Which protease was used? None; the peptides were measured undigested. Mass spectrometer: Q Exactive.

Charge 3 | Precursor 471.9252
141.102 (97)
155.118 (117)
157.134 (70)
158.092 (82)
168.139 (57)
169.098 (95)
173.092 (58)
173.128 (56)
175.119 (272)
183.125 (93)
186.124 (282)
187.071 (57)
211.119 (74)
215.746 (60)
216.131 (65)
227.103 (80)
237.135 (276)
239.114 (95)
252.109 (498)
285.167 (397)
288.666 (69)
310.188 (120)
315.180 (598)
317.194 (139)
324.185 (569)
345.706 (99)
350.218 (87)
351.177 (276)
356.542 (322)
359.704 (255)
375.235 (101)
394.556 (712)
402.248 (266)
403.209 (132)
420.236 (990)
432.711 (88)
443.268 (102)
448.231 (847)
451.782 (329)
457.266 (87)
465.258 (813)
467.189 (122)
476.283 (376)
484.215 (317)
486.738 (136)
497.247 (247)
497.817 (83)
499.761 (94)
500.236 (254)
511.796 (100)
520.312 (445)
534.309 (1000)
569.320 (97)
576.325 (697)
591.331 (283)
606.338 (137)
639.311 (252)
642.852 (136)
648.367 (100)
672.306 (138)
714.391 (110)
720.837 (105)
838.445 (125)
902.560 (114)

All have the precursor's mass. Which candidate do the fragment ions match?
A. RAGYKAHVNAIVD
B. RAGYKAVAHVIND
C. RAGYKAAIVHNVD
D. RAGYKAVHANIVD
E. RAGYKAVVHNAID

Answer: C
b and y ions with a match: 7 for A, 6 for B, 10 for C, 7 for D and 6 for E.

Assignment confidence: near certain
Explained peaks: 484.215: y4, 838.445: y8, 285.167: b3, 448.231: b4, 576.325: b5, 288.666: b5++, 324.185: b6++, 359.704: b7++, 534.309: b10++, 591.331: b11++, 467.189: y4-NH3, 211.119: b2-NH3, 315.180: b6-H2O++, 457.266: b9-NH3++, 420.236: a4, 350.218: internal-IVH, 351.177: internal-VHN